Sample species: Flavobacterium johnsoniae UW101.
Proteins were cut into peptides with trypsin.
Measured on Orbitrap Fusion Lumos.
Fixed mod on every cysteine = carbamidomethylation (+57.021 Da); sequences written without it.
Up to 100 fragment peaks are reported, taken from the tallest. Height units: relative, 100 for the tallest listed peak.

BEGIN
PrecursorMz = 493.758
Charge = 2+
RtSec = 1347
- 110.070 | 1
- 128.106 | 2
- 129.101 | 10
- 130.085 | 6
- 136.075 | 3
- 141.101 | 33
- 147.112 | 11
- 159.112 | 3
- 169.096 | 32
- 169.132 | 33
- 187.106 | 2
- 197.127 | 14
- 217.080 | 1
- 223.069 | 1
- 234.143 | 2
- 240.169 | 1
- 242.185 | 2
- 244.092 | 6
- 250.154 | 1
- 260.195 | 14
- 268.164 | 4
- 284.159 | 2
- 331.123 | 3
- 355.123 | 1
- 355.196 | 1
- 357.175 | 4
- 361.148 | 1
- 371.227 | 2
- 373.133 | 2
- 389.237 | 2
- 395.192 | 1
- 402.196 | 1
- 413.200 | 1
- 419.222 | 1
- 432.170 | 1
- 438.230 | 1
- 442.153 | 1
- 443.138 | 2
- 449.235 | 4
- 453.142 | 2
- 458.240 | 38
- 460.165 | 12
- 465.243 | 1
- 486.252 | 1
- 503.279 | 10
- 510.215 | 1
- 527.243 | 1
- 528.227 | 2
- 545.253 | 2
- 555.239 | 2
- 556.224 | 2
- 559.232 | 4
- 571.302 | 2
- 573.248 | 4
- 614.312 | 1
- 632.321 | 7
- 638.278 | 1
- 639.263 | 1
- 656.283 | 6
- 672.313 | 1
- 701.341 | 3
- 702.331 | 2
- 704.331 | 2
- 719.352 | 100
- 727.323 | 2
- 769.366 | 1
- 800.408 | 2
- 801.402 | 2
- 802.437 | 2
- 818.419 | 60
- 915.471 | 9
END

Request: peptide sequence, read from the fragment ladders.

Precursor m/z 493.758 at 2+ works out to 985.501 Da neutral mass.

The y-ion series, read from the C-terminus, with a start of 19.018 (water plus a proton):
y1 147.112: +128.094 = K
y2 260.195: +113.083 = L/I
y3 389.237: +129.042 = E
y4 503.279: +114.042 = N
y5 632.321: +129.042 = E
y6 719.352: +87.031 = S
y7 818.419: +99.067 = V
y8 915.471: +97.052 = P
From the final y ion to the whole peptide (MH+): 71.04 = A

b series, read from the N-terminus, starting from a proton (1.007):
b2 169.096: +168.089 = a gap that may be A + P (this step gives no order)
b3 268.164: +99.068 = V
b4 355.196: +87.032 = S
b? 727.323: +372.127 = a gap, left open
Delta (MH+ - H2O - last b): 241.18 = a gap that may be K + L/I (this step gives no order)

Calculated mass 985.508 Da; matched peptide APVSENELK. Caveat: nothing in these steps tells L from I.

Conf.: almost certain
Ions assigned: 147.112 = y1+, 260.195 = y2+, 389.237 = y3+, 503.279 = y4+, 632.321 = y5+, 719.352 = y6+, 818.419 = y7+, 915.471 = y8+, 458.240 = y8++, 169.096 = b2+, 268.164 = b3+, 355.196 = b4+, 727.323 = b7+, 129.101 = y1-H2O+, 130.085 = y1-NH3+, 242.185 = y2-H2O+, 371.227 = y3-H2O+, 486.252 = y4-NH3+, 614.312 = y5-H2O+, 701.341 = y6-H2O+, 702.331 = y6-NH3+, 800.408 = y7-H2O+, 801.402 = y7-NH3+, 449.235 = y8-H2O++, 250.154 = b3-H2O+, 141.101 = a2+, 240.169 = a3+, 159.112 = internal VS-CO, 169.132 = internal PV-CO, 187.106 = internal VS, 197.127 = internal PV, 217.080 = internal SE, 244.092 = internal EN, 284.159 = internal PVS, 331.123 = internal SEN, 355.123 = internal ENE-H2O, 357.175 = internal NEL, 373.133 = internal ENE, 413.200 = internal PVSE, 460.165 = internal SENE, 527.243 = internal PVSEN, 656.283 = internal PVSENE